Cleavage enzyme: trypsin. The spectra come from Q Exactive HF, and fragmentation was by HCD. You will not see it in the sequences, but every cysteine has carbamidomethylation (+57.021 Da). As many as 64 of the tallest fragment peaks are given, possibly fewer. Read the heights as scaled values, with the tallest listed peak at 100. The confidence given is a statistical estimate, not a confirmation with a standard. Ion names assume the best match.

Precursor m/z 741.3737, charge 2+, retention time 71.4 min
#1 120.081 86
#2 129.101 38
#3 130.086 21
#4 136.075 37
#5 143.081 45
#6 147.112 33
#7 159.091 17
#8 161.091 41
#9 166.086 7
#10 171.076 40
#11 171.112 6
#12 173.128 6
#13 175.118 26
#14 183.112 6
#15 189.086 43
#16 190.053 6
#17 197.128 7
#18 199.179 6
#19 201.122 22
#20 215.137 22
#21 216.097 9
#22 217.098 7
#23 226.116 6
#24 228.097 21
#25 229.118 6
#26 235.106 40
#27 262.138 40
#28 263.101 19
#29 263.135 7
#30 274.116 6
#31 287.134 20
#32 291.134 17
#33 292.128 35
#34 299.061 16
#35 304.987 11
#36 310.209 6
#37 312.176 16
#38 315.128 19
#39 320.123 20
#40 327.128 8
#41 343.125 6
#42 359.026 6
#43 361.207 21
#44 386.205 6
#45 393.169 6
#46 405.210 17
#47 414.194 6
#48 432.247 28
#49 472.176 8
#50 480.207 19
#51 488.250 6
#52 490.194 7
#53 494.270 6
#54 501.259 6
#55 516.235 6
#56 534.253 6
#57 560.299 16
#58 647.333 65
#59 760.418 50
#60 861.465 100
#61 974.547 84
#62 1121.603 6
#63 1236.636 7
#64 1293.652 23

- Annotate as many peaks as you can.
  m/z 147.112: y1+
m/z 262.138: y2+
m/z 361.207: y3+
m/z 432.247: y4+
m/z 560.299: y5+
m/z 647.333: y6+
m/z 760.418: y7+
m/z 861.465: y8+
m/z 974.547: y9+
m/z 1121.603: y10+
m/z 1236.636: y11+
m/z 1293.652: y12+
m/z 189.086: b2+
m/z 129.101: y1-H2O+
m/z 130.086: y1-NH3+
m/z 171.076: b2-H2O+
m/z 228.097: b3-H2O+
m/z 343.125: b4-H2O+
m/z 490.194: b5-H2O+
m/z 161.091: a2+
m/z 171.112: int. AV
m/z 173.128: int. LS-CO
m/z 183.112: int. LS-H2O
m/z 197.128: int. LT-H2O
m/z 201.122: int. LS
m/z 215.137: int. LT
m/z 216.097: int. SQ
m/z 235.106: int. N[Deamidated]F-CO
m/z 263.101: int. N[Deamidated]F
m/z 287.134: int. SQA
m/z 320.123: int. GN[Deamidated]F
m/z 414.194: int. QAVD
m/z 120.081: imm(F)

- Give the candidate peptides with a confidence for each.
  STGN[Deamidated]FLTLSQAVDK
How sure: 0.99